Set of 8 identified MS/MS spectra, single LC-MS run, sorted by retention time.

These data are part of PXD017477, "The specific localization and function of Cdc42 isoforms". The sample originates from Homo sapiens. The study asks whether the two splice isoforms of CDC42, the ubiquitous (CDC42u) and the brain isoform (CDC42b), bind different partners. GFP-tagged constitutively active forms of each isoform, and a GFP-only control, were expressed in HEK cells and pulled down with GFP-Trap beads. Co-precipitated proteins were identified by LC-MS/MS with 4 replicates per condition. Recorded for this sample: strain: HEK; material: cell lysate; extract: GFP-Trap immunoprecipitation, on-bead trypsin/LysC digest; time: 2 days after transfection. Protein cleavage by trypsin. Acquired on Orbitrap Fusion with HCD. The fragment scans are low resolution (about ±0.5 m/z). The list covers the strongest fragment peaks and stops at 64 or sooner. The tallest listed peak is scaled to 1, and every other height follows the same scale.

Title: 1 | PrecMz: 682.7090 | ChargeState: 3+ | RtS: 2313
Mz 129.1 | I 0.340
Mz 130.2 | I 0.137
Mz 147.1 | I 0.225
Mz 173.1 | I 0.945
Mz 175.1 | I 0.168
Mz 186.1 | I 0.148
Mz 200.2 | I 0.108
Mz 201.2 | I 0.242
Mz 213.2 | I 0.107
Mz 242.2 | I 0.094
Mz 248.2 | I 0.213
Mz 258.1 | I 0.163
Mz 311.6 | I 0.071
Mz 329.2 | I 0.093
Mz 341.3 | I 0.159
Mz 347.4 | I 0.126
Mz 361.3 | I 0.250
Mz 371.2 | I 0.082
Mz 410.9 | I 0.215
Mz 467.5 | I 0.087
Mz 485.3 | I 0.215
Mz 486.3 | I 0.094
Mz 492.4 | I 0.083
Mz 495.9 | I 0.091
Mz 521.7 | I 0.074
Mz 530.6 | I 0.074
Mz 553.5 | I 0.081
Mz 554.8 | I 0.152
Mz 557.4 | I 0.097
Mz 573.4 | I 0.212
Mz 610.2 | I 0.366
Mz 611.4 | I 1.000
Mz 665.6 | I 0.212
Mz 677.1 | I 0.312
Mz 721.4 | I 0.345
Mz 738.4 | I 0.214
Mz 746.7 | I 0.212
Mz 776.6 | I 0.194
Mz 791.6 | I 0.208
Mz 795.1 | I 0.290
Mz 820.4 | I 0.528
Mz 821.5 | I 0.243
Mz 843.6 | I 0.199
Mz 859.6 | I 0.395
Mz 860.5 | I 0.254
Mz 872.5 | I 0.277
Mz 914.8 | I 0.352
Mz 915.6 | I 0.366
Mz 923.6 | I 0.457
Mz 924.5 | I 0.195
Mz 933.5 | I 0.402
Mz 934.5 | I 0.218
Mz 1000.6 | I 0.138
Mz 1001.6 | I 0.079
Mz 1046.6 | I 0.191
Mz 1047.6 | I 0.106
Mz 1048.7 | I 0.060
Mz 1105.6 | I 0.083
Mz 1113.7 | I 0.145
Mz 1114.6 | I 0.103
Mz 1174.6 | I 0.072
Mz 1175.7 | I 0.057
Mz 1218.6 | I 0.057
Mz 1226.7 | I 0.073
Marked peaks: a1+ or y1-H2O+ = 129.1, y1+ = 147.1, a2+ = 200.2, y2+ = 248.2, b5++ = 311.6, y3+ or b6++ = 361.3, b7++ = 410.9, b8++ = 467.5, y10++ = 557.4, y5+ = 573.4, precursor-H2O+++ = 677.1, b6+ = 721.4, b7+ = 820.4, b7+ M+1 = 821.5, b15++ = 843.6, y8+ = 872.5, b8-H2O+ = 915.6, b8+ = 933.5, b8+ M+1 = 934.5, y9+ = 1000.6, y9+ M+1 = 1001.6, b9+ = 1046.6, b9+ M+1 = 1047.6, y10+ = 1113.7, y10+ M+1 = 1114.6, b10+ = 1174.6, b10+ M+1 = 1175.7, y11+ = 1226.7
Peptide: RAYQCVVLLQGKNPDITK
Match probability: 90%

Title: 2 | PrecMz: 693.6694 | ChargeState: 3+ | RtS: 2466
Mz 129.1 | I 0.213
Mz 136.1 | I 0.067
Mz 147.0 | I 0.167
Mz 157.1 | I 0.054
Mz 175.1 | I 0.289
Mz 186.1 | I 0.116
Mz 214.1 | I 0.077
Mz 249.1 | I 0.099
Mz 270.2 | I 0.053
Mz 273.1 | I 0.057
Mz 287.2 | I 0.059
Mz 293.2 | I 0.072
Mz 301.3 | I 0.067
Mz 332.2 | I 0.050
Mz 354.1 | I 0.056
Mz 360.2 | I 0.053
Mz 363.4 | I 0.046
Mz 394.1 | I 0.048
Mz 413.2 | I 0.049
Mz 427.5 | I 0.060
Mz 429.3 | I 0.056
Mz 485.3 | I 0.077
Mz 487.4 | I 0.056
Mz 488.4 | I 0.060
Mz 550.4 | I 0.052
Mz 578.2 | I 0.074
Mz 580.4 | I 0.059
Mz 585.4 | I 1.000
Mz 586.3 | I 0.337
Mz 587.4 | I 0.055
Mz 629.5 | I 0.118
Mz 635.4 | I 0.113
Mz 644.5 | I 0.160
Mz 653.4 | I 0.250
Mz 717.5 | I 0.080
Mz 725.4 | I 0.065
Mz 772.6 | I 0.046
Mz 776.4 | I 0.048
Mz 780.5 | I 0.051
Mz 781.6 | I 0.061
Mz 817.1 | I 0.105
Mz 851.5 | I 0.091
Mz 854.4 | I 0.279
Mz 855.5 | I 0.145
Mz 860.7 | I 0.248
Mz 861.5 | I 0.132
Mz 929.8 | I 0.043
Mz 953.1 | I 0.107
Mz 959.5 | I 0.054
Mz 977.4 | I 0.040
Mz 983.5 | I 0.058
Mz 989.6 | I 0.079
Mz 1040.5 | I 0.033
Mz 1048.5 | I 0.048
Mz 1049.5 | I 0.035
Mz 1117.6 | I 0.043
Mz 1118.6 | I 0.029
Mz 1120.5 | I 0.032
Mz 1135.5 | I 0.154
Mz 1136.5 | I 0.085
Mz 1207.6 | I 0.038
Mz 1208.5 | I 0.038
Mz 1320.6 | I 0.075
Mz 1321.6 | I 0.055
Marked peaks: a2+ = 147.0, y1+ or b2+ = 175.1, b3-H2O+ = 214.1, y2-H2O+ = 270.2, y5++ = 293.2, a4+ = 332.2, b4+ = 360.2, y4+ = 488.4, y5+ = 585.4, y5+ M+1 = 586.3, y13++ = 717.5, y14++ = 781.6, y15++ = 817.1, y16-H2O++ = 851.5, y8+ = 854.4, y8+ M+1 = 855.5, y16++ = 860.7, y18++ or b19++ = 953.1, b10+ = 959.5, y9+ = 983.5, y10+ = 1120.5, y12+ = 1320.6, y12+ M+1 = 1321.6
Peptide: SSGQSAQLLSHEPGDPPCLR
Match probability: 90%

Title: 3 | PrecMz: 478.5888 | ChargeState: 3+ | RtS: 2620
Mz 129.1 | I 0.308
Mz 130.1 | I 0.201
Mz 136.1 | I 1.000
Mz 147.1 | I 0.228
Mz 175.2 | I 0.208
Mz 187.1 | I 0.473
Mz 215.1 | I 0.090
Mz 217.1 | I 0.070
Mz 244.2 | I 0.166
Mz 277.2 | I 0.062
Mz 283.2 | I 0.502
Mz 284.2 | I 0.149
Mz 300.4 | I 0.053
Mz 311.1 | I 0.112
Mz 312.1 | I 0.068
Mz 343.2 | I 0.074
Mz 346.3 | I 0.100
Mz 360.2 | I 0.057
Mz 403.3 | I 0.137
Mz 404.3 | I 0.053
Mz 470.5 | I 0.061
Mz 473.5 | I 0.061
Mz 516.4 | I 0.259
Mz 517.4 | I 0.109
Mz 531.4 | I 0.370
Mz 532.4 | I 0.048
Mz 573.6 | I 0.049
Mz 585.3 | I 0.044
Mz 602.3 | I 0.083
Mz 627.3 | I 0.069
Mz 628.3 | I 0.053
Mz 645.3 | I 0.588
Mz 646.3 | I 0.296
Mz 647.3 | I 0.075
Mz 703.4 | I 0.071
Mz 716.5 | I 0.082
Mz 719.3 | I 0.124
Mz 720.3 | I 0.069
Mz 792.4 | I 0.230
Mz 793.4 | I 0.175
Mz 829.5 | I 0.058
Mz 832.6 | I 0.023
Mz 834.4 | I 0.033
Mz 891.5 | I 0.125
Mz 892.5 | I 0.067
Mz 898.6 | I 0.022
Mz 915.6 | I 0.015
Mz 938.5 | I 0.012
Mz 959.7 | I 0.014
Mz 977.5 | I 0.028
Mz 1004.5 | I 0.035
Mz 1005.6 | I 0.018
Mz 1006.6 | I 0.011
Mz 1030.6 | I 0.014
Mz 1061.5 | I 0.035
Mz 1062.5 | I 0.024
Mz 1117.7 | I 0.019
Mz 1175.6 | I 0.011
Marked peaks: y1-H2O+ = 129.1, y1+ = 147.1, y3++ = 187.1, b4++ = 215.1, y4++ = 244.2, b10++ = 531.4, y6+ = 703.4, b10+ = 1061.5, b10+ M+1 = 1062.5
Peptide: AVEEKACNCLLLK
Match probability: 90%

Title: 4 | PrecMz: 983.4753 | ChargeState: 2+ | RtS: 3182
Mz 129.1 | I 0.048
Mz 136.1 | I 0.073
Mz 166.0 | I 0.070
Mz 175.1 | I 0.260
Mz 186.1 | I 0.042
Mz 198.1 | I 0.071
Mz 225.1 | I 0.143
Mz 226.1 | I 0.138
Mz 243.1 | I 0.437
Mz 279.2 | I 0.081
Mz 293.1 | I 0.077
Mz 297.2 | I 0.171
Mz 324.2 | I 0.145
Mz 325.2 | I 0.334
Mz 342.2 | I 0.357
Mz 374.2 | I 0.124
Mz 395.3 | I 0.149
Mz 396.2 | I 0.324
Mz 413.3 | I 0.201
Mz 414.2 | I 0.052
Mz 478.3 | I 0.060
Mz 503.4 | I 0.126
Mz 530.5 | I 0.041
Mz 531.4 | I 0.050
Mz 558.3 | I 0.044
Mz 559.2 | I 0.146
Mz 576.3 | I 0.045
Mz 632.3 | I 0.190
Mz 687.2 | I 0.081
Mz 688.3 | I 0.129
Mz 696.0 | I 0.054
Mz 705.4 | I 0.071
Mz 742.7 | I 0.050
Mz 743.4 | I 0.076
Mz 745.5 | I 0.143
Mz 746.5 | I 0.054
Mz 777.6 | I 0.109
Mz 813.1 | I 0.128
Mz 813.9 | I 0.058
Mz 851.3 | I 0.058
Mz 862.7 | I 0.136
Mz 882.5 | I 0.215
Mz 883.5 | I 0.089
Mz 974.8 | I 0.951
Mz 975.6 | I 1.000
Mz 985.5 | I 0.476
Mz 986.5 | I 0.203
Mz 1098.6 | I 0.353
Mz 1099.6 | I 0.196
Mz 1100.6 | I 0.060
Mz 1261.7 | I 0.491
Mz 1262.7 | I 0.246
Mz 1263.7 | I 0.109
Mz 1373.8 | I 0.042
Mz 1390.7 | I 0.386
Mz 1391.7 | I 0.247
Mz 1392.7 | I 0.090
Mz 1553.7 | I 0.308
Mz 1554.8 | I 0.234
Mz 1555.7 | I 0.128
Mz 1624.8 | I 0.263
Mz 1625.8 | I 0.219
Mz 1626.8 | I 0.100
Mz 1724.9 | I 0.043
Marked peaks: imm Y = 136.1, y1+ = 175.1, b2-H2O+ = 225.1, b2+ = 243.1, b3-H2O+ = 324.2, b3-NH3+ = 325.2, b3+ = 342.2, y3+ = 374.2, b4-H2O+ = 395.3, b4-NH3+ = 396.2, b4+ = 413.3, b4+ M+1 = 414.2, y4+ = 503.4, b5-H2O+ = 558.3, b5-NH3+ = 559.2, b5+ = 576.3, y5+ = 632.3, b6-H2O+ or y11-H2O++ = 687.2, b6-NH3+ = 688.3, y11++ = 696.0, b6+ = 705.4, y6+ = 745.5, y6+ M+1 = 746.5, y12++ = 777.6, y13++ = 813.1, b7-NH3+ = 851.3, y14++ = 862.7, y7+ = 882.5, y7+ M+1 = 883.5, precursor-H2O++ = 974.8, y8+ = 985.5, y8+ M+1 = 986.5, y9+ = 1098.6, y9+ M+1 = 1099.6, y10+ = 1261.7, y10+ M+1 = 1262.7, y11-NH3+ = 1373.8, y11+ = 1390.7, y11+ M+1 = 1391.7, y12+ = 1553.7, y12+ M+1 = 1554.8, y13+ = 1624.8, y13+ M+1 = 1625.8
Peptide: QNVAYEYLCHLEEAKR
Match probability: 90%

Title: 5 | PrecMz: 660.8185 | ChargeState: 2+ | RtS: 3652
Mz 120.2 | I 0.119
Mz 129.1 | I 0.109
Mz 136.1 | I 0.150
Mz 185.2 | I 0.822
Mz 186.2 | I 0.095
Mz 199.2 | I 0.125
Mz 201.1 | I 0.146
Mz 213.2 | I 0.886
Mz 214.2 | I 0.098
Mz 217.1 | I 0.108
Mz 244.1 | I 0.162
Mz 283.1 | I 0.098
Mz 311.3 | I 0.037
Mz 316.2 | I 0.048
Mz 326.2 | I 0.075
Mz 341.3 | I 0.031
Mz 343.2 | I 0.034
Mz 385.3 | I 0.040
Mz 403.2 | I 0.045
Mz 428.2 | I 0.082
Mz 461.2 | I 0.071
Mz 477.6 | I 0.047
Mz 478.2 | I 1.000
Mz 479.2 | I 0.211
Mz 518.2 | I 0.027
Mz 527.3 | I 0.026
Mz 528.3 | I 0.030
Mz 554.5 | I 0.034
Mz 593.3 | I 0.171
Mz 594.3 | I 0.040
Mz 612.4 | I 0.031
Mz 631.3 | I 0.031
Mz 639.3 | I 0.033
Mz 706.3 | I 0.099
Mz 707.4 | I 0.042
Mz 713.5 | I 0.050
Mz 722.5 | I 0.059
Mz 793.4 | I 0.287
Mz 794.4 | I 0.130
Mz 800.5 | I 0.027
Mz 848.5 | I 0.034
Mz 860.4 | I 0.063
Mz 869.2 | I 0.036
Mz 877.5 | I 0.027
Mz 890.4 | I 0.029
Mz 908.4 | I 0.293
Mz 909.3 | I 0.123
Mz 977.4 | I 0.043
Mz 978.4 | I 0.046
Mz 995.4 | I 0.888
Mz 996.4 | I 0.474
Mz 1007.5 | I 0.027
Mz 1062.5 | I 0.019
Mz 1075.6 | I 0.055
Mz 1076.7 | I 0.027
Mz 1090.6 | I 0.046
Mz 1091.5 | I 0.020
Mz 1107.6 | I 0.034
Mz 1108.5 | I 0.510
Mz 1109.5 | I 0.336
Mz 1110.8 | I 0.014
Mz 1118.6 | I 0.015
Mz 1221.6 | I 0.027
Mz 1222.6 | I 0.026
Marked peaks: a2+ = 185.2, b2+ = 213.2, b3+ = 326.2, a4+ = 385.3, y4-NH3+ = 461.2, y4+ = 478.2, y4+ M+1 = 479.2, b5+ = 528.3, y5+ = 593.3, y5+ M+1 = 594.3, y6+ = 706.3, y6+ M+1 = 707.4, y7+ = 793.4, y7+ M+1 = 794.4, y8-H2O+ = 890.4, y8+ = 908.4, y8+ M+1 = 909.3, y9-H2O+ = 977.4, y9-NH3+ = 978.4, y9+ = 995.4, y9+ M+1 = 996.4, y10-H2O+ = 1090.6, y10+ = 1108.5, y10+ M+1 = 1109.5, a11+ = 1118.6, y11+ = 1221.6, y11+ M+1 = 1222.6
Peptide: VLISDSLDPCCR
Match probability: 90%

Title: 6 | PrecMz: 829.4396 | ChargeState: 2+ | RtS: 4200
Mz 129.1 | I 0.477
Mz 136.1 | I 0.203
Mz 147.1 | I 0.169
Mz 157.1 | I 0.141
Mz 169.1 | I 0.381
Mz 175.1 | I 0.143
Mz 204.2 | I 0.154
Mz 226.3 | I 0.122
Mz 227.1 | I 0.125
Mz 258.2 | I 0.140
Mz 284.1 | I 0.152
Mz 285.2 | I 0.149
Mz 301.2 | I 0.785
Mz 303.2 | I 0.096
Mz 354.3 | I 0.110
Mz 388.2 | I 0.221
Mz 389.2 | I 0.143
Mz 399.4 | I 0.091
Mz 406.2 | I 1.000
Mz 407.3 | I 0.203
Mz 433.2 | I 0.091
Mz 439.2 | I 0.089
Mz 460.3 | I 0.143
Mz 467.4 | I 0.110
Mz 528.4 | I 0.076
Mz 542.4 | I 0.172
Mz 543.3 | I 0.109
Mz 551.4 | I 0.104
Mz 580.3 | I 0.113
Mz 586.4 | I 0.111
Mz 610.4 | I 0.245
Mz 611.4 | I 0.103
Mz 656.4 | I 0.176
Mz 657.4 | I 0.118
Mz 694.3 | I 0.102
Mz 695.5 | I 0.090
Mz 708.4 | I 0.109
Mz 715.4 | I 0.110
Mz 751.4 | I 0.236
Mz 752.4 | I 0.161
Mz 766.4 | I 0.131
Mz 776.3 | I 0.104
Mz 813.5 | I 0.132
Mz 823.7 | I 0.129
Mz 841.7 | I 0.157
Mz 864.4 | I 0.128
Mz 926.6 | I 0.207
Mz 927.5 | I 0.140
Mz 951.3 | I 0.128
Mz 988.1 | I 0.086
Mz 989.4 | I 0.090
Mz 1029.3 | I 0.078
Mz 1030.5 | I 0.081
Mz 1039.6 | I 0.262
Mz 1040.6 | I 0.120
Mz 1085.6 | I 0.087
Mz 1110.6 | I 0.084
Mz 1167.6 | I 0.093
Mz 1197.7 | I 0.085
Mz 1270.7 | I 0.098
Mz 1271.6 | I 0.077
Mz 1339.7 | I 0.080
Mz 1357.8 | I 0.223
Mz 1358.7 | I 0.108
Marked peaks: y2+ = 204.2, y3-NH3+ = 284.1, y3+ = 301.2, y4+ = 388.2, b3+ = 389.2, b4+ = 460.3, b7+ = 813.5, b8+ = 926.6, b8+ M+1 = 927.5, b9+ = 1039.6, b9+ M+1 = 1040.6, b10+ = 1167.6, b11+ = 1270.7, b11+ M+1 = 1271.6, b12-H2O+ = 1339.7, b12+ = 1357.8, b12+ M+1 = 1358.7
Peptide: KLFAPQQILQCSPAN
Match probability: 90%

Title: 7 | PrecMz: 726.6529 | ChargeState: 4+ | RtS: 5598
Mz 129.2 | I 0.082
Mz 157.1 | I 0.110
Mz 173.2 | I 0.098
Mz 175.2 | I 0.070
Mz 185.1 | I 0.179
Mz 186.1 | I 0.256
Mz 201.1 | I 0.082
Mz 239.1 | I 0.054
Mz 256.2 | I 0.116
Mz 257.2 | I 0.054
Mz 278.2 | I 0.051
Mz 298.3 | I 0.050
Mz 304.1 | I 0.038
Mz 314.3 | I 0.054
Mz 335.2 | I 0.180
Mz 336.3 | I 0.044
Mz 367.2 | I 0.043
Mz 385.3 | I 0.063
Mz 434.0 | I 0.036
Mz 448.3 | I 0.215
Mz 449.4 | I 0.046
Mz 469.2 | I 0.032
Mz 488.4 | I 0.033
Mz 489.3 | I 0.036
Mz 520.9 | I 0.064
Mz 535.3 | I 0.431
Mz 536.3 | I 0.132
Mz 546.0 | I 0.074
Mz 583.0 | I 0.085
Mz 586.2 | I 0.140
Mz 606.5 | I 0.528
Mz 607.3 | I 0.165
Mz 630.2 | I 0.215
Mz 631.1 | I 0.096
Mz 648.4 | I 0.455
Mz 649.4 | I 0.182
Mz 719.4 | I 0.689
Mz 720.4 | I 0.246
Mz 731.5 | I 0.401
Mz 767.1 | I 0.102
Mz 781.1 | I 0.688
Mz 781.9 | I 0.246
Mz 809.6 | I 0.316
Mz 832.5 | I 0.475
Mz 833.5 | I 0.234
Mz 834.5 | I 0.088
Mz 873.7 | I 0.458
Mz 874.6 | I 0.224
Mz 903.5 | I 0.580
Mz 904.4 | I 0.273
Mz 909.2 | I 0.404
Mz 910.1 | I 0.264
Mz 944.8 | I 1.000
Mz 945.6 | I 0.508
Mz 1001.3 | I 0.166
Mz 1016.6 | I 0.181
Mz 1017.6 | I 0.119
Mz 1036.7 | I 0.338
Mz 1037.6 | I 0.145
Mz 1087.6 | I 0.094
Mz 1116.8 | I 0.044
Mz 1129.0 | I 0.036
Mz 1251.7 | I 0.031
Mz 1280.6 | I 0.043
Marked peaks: y1-H2O+ = 157.1, y1+ = 175.2, b2-NH3+ = 239.1, b2+ = 256.2, y2+ = 278.2, y3+ = 335.2, b8++ = 434.0, y4+ = 448.3, y4+ M+1 = 449.4, y5+ = 535.3, y5+ M+1 = 536.3, b18+++ = 583.0, b19+++ = 606.5, b20+++ or y6-H2O+ = 630.2, y6+ = 648.4, y6+ M+1 = 649.4, y7+ = 719.4, y7+ M+1 = 720.4, b15++ = 731.5, b16++ = 781.1, b17++ = 809.6, y8+ = 832.5, y8+ M+1 = 833.5, b18++ = 873.7, y9+ = 903.5, y9+ M+1 = 904.4, b19++ = 909.2, b20++ = 944.8, b21++ = 1001.3, y10+ = 1016.6, y10+ M+1 = 1017.6, b22++ = 1036.7, y11+ = 1087.6, b10+ = 1116.8, b24++ = 1129.0
Peptide: VRPGETLLIHSGSGGVGQAAIAIALSLGCR
Match probability: 90%

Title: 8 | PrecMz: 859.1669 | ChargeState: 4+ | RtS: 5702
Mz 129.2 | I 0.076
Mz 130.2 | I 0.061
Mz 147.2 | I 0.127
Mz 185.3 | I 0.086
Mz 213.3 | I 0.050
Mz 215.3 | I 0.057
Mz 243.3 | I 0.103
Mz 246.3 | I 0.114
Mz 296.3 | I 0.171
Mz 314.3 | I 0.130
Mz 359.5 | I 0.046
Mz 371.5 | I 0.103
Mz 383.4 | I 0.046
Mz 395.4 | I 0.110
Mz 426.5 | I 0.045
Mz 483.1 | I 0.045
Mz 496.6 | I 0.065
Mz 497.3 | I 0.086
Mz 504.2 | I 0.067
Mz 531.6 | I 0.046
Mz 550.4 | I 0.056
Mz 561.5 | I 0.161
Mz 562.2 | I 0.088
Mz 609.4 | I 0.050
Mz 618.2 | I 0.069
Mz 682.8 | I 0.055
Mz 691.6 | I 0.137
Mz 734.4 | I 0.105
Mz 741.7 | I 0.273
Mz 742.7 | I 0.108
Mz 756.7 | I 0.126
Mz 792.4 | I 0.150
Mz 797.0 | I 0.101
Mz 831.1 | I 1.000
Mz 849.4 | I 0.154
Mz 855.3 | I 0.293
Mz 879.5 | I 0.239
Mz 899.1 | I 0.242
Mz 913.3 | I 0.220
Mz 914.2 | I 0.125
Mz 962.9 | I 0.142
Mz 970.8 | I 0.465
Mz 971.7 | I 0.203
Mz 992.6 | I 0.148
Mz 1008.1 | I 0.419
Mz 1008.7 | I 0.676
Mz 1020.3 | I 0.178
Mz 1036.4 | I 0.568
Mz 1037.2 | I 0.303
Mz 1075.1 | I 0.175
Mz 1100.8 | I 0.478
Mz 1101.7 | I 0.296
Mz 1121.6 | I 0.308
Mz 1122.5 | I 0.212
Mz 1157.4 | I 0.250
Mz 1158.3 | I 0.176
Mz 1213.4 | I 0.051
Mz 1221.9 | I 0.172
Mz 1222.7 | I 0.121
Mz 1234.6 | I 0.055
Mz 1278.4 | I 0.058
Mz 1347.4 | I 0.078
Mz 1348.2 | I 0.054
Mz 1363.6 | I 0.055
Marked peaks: y1-H2O+ = 129.2, y1+ = 147.2, a2+ = 185.3, b2+ = 213.3, y2+ = 246.3, b3-H2O+ = 296.3, b3+ = 314.3, y3+ = 359.5, y7++ = 371.5, b4-H2O+ = 395.4, y5+ = 531.6, b5+ = 550.4, b10++ = 561.5, b11++ = 618.2, y19+++ = 734.4, y7+ = 741.7, y7+ M+1 = 742.7, b20+++ = 797.0, b21+++ = 831.1, b8+ = 879.5, y16++ = 913.3, y17++ = 970.8, b9+ = 992.6, y26+++ = 1008.1, y18++ = 1036.4, y19++ = 1100.8, b10+ = 1121.6, b10+ M+1 = 1122.5, y20++ = 1157.4, y21++ = 1221.9, b11+ = 1234.6, y22++ = 1278.4, b23++ = 1347.4, b12+ = 1363.6
Peptide: DPTVHDDVLELEMDELNRHECMAPLTALVK
Match probability: 90%